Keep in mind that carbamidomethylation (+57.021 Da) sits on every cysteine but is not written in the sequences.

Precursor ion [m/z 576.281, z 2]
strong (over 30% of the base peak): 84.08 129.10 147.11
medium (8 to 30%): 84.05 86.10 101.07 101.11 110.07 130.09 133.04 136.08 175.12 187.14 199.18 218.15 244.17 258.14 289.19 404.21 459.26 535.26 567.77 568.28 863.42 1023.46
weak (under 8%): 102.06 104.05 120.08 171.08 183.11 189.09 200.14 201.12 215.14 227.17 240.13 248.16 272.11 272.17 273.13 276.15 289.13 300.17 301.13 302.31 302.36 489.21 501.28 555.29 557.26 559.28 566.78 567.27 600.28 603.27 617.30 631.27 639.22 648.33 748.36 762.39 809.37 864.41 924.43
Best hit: KCTNIMDAAK
Probability: 99%
PTMs: only the fixed ones; Calculated monoisotopic mass: 1150.5475 Da; Share of listed intensity explained: 62%; Bond coverage: 9 of 9; Source protein: TMP52 (QR46_4655, A0A132NMS5); Protein positions: 371-380; Protein's organism: Giardia duodenalis; Observed mass: 1150.547 Da; Specificity: one end was not made by the enzyme; Order not fixed by the main ion series: none
Marked peaks:
84.08 immonium K-NH3
86.10 immonium L/I
101.11 a1
104.05 immonium M
129.10 y1-H2O
130.09 y1-NH3
133.04 immonium C(cam)
147.11 y1
200.14 y2-H2O
201.12 y2-NH3
218.15 y2
272.11 b2-NH3
289.13 b2
289.19 y3
404.21 y4
489.21 internal-CTNI
535.26 y5
567.27 precursor-H2O^2+
567.77 precursor-NH3^2+
600.28 b5-NH3
617.30 b5
648.33 y6
748.36 b6
762.39 y7
863.42 y8
1023.46 y9

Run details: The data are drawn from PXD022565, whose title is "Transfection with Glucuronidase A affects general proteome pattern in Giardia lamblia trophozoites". This sample is of Giardia duodenalis assemblage B origin. Sample conditions: strain: WBC6; material: trophozoites; genotype: wild type (untransfected); medium: modified TYI-S-33. enzyme=trypsin. The instrument was Q Exactive HF, and the fragmentation method was HCD.